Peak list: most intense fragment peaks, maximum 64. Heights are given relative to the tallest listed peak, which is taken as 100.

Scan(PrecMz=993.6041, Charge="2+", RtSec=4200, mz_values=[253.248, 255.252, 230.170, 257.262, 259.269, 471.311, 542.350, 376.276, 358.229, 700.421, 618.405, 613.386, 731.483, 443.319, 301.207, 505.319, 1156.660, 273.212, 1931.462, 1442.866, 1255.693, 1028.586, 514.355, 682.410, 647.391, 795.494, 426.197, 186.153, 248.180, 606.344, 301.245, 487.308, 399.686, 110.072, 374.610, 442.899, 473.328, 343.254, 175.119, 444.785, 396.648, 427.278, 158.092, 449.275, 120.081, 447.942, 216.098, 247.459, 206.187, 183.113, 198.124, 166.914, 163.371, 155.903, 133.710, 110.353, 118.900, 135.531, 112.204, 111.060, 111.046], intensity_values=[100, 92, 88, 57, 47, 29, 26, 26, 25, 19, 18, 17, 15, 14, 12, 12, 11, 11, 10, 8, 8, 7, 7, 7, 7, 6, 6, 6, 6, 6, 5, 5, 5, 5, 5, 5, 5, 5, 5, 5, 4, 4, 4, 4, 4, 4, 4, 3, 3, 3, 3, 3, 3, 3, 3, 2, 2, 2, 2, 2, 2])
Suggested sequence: [+229.1629]-AGLAASLTNQVLIEK[+229.1629]
Est. probability: 99%
Modifications: a TMT 6/10/11-plex tag on the N-terminus and a TMT 6/10/11-plex tag on K15; Calculated mass: 1985.1927 Da; Intensity explained: 43%; Bonds covered: 12 of 14; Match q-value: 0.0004; Protein match: Carbamoyl phosphate synthase arginine-specific large chain, chloroplastic (KIW84_057661, A0A9D5AP59); Location: 272-286; Organism: Pisum sativum; Order not fixed by the main ion series: L7-N9
Marked peaks: 230.170 intact tag, 273.212 a1, 301.207 b1, 358.229 b2, 376.276 y1, 443.319 a3, 471.311 b3, 487.308 y2-H2O, 505.319 y2, 514.355 a4, 542.350 b4, 613.386 b5, 618.405 y3, 682.410 b6-H2O, 700.421 b6, 731.483 y4, 795.494 b7-H2O, 1028.586 b9, 1156.660 b10

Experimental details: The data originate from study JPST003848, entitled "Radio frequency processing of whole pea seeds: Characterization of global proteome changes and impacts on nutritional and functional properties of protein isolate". The sample material stems from Lathyrus oleraceus subsp. oleraceus. Conditions of this sample: material: seed protein isolate. The enzyme used for digestion was trypsin. These spectra were measured on Q Exactive.